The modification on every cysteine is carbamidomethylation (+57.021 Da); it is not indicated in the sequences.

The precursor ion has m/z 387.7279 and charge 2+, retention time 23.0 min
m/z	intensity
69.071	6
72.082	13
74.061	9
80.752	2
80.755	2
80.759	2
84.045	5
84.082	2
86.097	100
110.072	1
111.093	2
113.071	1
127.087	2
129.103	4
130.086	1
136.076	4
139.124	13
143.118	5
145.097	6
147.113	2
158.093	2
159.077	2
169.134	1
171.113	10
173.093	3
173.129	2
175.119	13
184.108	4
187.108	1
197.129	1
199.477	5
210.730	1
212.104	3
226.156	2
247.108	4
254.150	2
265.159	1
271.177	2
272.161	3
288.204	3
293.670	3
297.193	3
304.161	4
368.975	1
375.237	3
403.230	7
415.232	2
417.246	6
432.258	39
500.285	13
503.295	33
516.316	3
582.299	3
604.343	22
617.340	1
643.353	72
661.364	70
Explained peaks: 175.119 y1+; 288.204 y2+; 375.237 y3+; 432.258 y4+; 503.295 y5+; 604.343 y6+; 661.364 y7+; 171.113 b2+; 272.161 b3+; 158.093 y1-NH3+; 271.177 y2-NH3+; 415.232 y4-NH3+; 293.670 y6-H2O++; 643.353 y7-H2O+; 254.150 b3-H2O+; 143.118 a2+; 145.097 TA-CO internal; 159.077 GT internal; 173.093 TA internal; 74.061 imm T; 86.097 imm L/I
Plausible peptides: {"IGTAGSLR": "99%"}
Elemental formula: C32H59N11O11
Error: +2.2 ppm
Matched intensity: 76%
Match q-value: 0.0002
Protein: Uridine phosphorylase (deoD, A0A0B7GV64)
Residues: 88-95
Measured neutral mass: 773.441 Da

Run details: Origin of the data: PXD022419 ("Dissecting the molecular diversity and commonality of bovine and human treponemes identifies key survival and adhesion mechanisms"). Recorded for this sample: organism: Treponema phagedenis; material: cell pellet. The enzyme used for digestion was trypsin. Source instrument: Q Exactive.